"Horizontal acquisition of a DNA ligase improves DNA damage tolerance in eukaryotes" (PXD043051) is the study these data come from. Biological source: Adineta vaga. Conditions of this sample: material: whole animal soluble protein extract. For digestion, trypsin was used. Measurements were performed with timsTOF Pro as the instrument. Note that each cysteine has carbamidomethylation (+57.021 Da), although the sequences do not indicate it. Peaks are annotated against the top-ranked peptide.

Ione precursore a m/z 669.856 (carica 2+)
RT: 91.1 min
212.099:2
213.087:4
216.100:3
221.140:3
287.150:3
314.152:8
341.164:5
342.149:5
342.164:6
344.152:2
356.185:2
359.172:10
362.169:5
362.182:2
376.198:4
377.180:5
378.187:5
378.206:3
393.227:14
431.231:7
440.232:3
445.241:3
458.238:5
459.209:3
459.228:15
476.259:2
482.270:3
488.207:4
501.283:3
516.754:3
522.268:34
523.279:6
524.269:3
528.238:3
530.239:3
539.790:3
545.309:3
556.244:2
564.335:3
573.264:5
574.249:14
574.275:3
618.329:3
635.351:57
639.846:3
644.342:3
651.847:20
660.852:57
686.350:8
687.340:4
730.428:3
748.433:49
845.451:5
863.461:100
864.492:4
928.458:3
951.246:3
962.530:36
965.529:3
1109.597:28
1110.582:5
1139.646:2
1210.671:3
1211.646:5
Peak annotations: no ion series assigned
Peptide matches: unknown